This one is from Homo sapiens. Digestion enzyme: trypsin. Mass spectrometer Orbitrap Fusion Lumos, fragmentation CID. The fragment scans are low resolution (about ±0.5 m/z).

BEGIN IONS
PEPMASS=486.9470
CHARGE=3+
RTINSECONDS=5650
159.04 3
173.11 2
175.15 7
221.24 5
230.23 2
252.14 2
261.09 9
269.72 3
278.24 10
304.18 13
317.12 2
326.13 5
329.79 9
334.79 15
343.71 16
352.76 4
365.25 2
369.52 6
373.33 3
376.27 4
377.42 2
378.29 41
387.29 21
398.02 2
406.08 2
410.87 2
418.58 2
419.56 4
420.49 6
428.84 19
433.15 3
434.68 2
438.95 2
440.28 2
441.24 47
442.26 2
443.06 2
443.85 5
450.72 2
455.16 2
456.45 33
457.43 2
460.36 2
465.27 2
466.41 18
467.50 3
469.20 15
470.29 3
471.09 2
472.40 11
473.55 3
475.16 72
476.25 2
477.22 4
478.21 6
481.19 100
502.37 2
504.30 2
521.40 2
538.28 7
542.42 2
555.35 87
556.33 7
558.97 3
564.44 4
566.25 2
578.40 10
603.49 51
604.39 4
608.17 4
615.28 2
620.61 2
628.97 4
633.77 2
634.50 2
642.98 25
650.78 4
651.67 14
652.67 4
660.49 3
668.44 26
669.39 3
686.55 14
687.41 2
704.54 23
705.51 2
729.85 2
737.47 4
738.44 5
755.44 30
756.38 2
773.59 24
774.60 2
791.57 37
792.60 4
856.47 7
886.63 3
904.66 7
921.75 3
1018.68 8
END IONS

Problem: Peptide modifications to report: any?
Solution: Yes, the peptide bears a TMT 6/10/11-plex tag on the N-terminus.

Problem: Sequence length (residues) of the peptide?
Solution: 10 residues long.

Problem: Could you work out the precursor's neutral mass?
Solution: Applying (m/z − 1.00728) × 3 yields 1457.819 Da.

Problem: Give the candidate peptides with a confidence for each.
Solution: {"[TMT6plex]-ILFTSLNHER": "99%"}

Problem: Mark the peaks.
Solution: y1 = 175.15 | y2 = 304.18 | y3 = 441.24 | y4 = 555.35 | y4(2+) = 278.24 | y5 = 668.44 | y5(2+) = 334.79 | y6 = 755.44 | y6(2+) = 378.29 | y7 = 856.47 | y7(2+) = 428.84 | y9(2+) = 558.97 | b2 = 456.45 | b3 = 603.49 | b4 = 704.54 | b5 = 791.57 | b6 = 904.66 | b7 = 1018.68 | b8(2+) = 578.40 | b9(2+) = 642.98 | y4-NH3 = 538.28 | b4-H2O = 686.55 | b5-H2O = 773.59 | b5-H2O(2+) = 387.29 | b6-H2O = 886.63 | parent-H2O(3+) = 481.19 | y3 isotope = 442.26 | b2 isotope = 457.43 | y4 isotope = 556.33 | b3 isotope = 604.39 | y5 isotope = 669.39 | b4-H2O isotope = 687.41 | b4 isotope = 705.51 | y6 isotope = 756.38 | b5-H2O isotope = 774.60 | b5 isotope = 792.60

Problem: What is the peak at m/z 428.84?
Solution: m/z: 428.84 | Ion: y7(2+) | Description: the last 7 residues (TSLNHER), charge 2+